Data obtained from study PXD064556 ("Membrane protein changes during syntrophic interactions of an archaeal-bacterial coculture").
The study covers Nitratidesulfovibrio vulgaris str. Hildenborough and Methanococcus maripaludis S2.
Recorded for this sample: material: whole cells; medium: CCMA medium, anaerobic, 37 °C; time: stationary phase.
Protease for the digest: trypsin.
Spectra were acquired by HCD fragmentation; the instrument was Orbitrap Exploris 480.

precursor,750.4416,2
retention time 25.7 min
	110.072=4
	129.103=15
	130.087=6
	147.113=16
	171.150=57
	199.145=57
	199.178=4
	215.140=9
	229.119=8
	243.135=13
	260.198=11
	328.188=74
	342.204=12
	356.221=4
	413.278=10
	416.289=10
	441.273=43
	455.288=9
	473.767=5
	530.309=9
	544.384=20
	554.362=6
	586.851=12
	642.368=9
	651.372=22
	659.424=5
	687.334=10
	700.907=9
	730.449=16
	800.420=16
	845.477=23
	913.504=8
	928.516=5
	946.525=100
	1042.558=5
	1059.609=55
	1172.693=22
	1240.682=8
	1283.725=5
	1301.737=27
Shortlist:
- VVELITDADKGVIK (99%)
Mass error: +5.3 ppm
Matched intensity: 93%
Protein's organism: Nitratidesulfovibrio vulgaris
Marked peaks:
	110.072=4 <none>
	129.103=15 <y1-H2O>
	130.087=6 <y1-NH3>
	147.113=16 <y1>
	171.150=57 <a2>
	199.145=57 <b2>
	199.178=4 <none>
	215.140=9 <int(IT)>
	229.119=8 <int(VE)>
	243.135=13 <int(EL)>
	260.198=11 <y2>
	328.188=74 <b3>
	342.204=12 <int(VEL)>
	356.221=4 <int(ELI)>
	413.278=10 <a4>
	416.289=10 <y4>
	441.273=43 <b4>
	455.288=9 <int(VELI)>
	473.767=5 <y9++>
	530.309=9 <y10++>
	544.384=20 <y5>
	554.362=6 <b5>
	586.851=12 <y11++>
	642.368=9 <y12-H2O++>
	651.372=22 <y12++>
	659.424=5 <none>
	687.334=10 <none>
	700.907=9 <y13++>
	730.449=16 <y7>
	800.420=16 <none>
	845.477=23 <y8>
	913.504=8 <none>
	928.516=5 <y9-H2O>
	946.525=100 <y9>
	1042.558=5 <none>
	1059.609=55 <y10>
	1172.693=22 <y11>
	1240.682=8 <b12>
	1283.725=5 <y12-H2O>
	1301.737=27 <y12>